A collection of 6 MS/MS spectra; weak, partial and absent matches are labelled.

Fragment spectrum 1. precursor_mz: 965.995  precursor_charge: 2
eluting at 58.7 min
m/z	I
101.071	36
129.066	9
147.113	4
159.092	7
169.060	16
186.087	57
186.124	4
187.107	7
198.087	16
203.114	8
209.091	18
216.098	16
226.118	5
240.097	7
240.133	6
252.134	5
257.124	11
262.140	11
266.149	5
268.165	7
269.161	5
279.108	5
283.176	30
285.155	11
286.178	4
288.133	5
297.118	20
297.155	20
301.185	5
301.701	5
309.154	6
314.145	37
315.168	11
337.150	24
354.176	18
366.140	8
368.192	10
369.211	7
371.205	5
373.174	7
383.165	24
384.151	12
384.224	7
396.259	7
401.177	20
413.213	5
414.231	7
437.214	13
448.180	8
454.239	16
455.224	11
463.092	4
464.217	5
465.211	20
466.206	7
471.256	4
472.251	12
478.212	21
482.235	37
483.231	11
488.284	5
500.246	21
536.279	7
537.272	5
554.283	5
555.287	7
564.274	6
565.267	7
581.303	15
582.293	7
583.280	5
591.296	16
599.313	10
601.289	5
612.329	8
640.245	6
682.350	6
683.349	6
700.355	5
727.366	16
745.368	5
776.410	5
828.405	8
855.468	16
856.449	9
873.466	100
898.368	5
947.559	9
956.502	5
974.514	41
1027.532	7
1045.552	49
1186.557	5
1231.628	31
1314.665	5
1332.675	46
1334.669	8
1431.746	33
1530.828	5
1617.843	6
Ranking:
* GQQSVVTWATPK[+57.0215]LSEDK, 0.90
Molecular formula: C84H135N23O29 | Intensity explained: 67% | Order not fixed by the main ion series: G1-Q2, S14-E15
Peak assignments: Imm-Q at 101.071, y1 at 147.113, Imm-W at 159.092, b2-NH3 at 169.060, b2 at 186.087, int(SV) at 187.107, int(QS-H2O) at 198.087, int(QS) at 216.098, int(QQ) at 257.124, y2 at 262.140, int(SVV-H2O) at 268.165, int(PK[+57.0215]) at 283.176, int(SVV) at 286.178, int(TW) at 288.133, b3-NH3 at 297.118, int(QSV-H2O) at 297.155, b3 at 314.145, int(QSV) at 315.168, y3-H2O at 373.174, b4-H2O at 383.165, b4-NH3 at 384.151, int(TPK[+57.0215]) at 384.224, int(PK[+57.0215]L) at 396.259, b4 at 401.177, int(QSVV) at 414.231, a5 at 472.251, y4 at 478.212, b5-H2O at 482.235, b5 at 500.246, b6-H2O at 581.303, b6-NH3 at 582.293, y5 at 591.296, b6 at 599.313, int(PK[+57.0215]LSE) at 612.329, b7-H2O at 682.350, b7 at 700.355, y6 at 776.410, y7 at 873.466, y8-H2O at 956.502, y8 at 974.514, y9-H2O at 1027.532, y9 at 1045.552, y10 at 1231.628, y11-H2O at 1314.665, y11 at 1332.675, y12 at 1431.746, y14 at 1617.843

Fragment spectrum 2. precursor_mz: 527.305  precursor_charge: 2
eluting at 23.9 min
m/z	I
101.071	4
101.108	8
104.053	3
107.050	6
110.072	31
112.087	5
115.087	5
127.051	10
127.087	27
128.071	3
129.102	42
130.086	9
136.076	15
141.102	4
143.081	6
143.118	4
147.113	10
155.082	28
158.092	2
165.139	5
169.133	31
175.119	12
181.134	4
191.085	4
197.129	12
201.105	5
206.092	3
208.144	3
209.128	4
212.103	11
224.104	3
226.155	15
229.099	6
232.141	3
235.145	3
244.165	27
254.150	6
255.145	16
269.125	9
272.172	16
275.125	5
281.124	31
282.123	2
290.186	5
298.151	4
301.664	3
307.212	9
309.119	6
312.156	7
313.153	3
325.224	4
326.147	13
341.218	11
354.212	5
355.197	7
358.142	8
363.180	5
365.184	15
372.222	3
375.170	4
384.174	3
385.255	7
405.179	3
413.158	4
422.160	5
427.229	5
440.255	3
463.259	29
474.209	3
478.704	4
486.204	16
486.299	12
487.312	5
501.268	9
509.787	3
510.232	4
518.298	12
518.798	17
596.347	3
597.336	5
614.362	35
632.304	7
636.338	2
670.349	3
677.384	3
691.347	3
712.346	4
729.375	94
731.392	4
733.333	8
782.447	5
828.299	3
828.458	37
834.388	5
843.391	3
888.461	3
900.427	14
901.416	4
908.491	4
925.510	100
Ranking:
* KPVDQTLPR, 0.75
Peak assignments: Imm-Q at 101.071, a1 at 101.108, Imm-R-NH3 at 112.087, y1-NH3 at 158.092, int(PV-CO) at 169.133, y1 at 175.119, int(PV) at 197.129, b2-H2O at 208.144, b2-NH3 at 209.128, b2 at 226.155, y4-NH3^2 at 235.145, y2-NH3 at 255.145, y2 at 272.172, b3-H2O at 307.212, int(PVD) at 312.156, b3 at 325.224, y3 at 385.255, b4 at 440.255, y8^2 at 463.259, y4 at 486.299, prec-H2O^2 at 518.298, prec-NH3^2 at 518.798, y5-H2O at 596.347, y5-NH3 at 597.336, y5 at 614.362, b7 at 782.447, y7 at 828.458, y8-NH3 at 908.491, y8 at 925.510

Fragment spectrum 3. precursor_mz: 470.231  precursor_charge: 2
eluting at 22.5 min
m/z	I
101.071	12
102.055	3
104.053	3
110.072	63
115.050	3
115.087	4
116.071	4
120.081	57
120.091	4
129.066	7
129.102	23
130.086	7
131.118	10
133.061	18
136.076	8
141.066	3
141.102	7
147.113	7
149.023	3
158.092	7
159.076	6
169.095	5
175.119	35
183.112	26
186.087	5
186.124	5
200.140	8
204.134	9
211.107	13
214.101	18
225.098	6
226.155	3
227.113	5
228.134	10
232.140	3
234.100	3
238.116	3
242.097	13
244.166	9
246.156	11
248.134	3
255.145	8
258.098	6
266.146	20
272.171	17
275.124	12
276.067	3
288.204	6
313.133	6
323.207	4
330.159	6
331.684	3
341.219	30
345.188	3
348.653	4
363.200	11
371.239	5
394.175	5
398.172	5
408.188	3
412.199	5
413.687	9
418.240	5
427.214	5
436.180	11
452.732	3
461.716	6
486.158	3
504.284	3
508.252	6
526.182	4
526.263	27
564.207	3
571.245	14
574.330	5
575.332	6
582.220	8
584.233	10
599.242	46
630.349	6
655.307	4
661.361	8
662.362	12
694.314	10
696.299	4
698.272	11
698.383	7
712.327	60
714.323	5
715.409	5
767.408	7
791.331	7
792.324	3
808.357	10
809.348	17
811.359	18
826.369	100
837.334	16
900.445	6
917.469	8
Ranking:
* LNGEYPPK, carrying a sodium ion in place of a proton (+21.982 Da) at an undetermined site, 0.90
Peak assignments: y1-H2O at 129.102, y1-NH3 at 130.086, Imm-Y at 136.076, y1 at 147.113, a2 at 200.140, b2-NH3 at 211.107, y2-H2O at 226.155, b2 at 228.134, y2 at 244.166, y3-H2O at 323.207, y3 at 341.219, a4 at 408.188, y7^2 at 413.687, b4 at 436.180, prec-NH3^2 at 461.716, int(NGE[+21.9819]Y) at 486.158, y4 at 504.284, a5 at 571.245, b5-NH3 at 582.220, b5 at 599.242, y5 at 655.307, y6-H2O at 694.314, b6 at 696.299, y6 at 712.327, y7-H2O at 808.357, y7-NH3 at 809.348, y7 at 826.369

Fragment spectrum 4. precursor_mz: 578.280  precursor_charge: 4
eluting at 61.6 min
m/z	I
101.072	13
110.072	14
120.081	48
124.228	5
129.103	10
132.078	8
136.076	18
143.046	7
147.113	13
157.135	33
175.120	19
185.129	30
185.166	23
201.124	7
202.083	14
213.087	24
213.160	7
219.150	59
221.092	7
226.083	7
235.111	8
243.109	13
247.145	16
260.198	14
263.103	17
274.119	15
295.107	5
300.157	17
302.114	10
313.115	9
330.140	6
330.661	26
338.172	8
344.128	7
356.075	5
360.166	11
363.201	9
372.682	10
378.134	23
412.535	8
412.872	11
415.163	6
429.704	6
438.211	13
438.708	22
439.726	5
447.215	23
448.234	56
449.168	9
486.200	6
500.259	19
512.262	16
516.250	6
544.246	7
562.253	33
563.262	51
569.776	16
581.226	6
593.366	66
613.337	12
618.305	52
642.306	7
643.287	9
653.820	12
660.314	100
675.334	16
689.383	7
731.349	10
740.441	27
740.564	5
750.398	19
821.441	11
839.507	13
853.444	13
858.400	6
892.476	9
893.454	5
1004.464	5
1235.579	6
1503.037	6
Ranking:
* IADFDLSNQAPDMAAHLHSTR, 0.75
Peak assignments: Imm-Q at 101.072, Imm-H at 110.072, Imm-F at 120.081, a2 at 157.135, y1 at 175.120, b2 at 185.129, b3 at 300.157, int(SNQ) at 330.140, int(PDM) at 344.128, y3 at 363.201, y11^3 at 412.535, y11^3+i at 412.872, int(APDM) at 415.163, int(ADFD) at 449.168, int(PDMAA) at 486.200, y4 at 500.259, y9^2 at 512.262, b5-H2O at 544.246, b5 at 562.253, y10^2 at 569.776, y5 at 613.337, y11^2 at 618.305, y12^2 at 653.820, b6 at 675.334, y6 at 750.398, y7 at 821.441, b8-H2O at 858.400, y8 at 892.476, b9 at 1004.464, y11 at 1235.579

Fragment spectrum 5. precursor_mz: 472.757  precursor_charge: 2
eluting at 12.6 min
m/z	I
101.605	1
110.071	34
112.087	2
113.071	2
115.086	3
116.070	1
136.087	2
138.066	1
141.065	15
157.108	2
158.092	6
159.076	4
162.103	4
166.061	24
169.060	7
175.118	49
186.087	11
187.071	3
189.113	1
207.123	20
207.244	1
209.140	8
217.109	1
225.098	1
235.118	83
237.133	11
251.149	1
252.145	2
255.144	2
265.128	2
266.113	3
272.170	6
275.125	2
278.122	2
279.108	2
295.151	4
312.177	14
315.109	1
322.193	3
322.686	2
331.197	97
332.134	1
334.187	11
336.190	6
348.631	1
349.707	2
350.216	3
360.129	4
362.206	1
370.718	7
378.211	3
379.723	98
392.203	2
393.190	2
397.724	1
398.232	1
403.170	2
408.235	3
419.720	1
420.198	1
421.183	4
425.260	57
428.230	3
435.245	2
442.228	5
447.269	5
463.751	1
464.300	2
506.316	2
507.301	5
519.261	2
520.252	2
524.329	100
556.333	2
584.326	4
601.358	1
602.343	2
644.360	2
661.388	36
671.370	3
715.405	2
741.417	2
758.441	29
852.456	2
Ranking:
* AN[+0.9840]PHVIHR, 0.95
Molecular formula: C41H65N15O11 | Intensity explained: 83% | Order not fixed by the main ion series: A1-N2
Peak assignments: Imm-H at 110.071, Imm-R-NH3 at 112.087, y1-H2O at 157.108, y1-NH3 at 158.092, a2 at 159.076, b2-H2O at 169.060, y1 at 175.118, b2 at 187.071, int(PH-CO) at 207.123, int(HV-CO) at 209.140, int(PH) at 235.118, int(HV) at 237.133, int(IH) at 251.149, b3-H2O at 266.113, y2-NH3 at 295.151, y2 at 312.177, y5-NH3^2 at 322.686, y5^2 at 331.197, int(PHV) at 334.187, int(HVI) at 350.216, y6^2 at 379.723, a4 at 393.190, b4-H2O at 403.170, y3-NH3 at 408.235, b4 at 421.183, y3 at 425.260, int(PHVI) at 447.269, prec-H2O^2 at 463.751, y4-H2O at 506.316, y4-NH3 at 507.301, b5 at 520.252, y4 at 524.329, int(PHVIH) at 584.326, y5-NH3 at 644.360, y5 at 661.388, y6-NH3 at 741.417, y6 at 758.441

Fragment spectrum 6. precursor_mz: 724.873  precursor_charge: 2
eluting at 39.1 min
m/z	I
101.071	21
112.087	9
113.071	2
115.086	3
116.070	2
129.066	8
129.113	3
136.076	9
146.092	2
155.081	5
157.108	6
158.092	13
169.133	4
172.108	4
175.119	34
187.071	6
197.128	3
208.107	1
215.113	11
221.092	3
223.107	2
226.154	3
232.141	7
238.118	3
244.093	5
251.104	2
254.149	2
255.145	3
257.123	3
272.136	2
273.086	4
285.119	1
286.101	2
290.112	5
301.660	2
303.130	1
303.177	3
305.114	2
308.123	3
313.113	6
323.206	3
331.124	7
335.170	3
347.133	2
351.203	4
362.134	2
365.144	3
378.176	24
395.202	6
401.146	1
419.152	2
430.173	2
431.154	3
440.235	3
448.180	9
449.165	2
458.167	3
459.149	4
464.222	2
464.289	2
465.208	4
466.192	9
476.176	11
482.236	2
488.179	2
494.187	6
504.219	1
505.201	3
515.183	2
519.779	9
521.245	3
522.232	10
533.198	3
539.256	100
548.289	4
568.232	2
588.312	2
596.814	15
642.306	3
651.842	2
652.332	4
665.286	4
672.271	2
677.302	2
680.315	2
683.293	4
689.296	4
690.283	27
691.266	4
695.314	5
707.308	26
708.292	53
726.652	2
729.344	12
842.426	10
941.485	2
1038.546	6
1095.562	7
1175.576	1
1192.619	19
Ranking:
* GAQPGPVLSW[+15.9949]HQR, 0.75
Peak assignments: a2 at 101.071, Imm-R-NH3 at 112.087, b2 at 129.066, Imm-R at 129.113, y1-H2O at 157.108, y1-NH3 at 158.092, y1 at 175.119, int(GPV) at 254.149, b3 at 257.123, y2 at 303.177, int(PGPV) at 351.203, y3 at 440.235, int(PGPVL) at 464.289, y8^2 at 519.779, y9^2 at 548.289, y10^2 at 596.814, y4 at 642.306, y11-H2O^2 at 651.842, y11-NH3^2 at 652.332, y5 at 729.344, y6 at 842.426, y7 at 941.485, y8 at 1038.546, y9 at 1095.562, y10-NH3 at 1175.576, y10 at 1192.619

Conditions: Taxonomy: Arabidopsis thaliana. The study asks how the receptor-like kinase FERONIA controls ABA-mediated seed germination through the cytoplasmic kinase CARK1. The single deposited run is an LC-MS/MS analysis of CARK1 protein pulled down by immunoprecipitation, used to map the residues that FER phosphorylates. IP pull-down proteins on beads denatured in GdmCl, filter-aided trypsin digestion (10 kDa), C18 stage-tip desalting; nanoLC C18 90 min gradient on Q Exactive HF-X, positive DDA top-20 HCD. Experimental condition: material: immunoprecipitated protein; extract: immunoprecipitation, tryptic digest. The protease used was trypsin. Spectra were acquired by HCD fragmentation.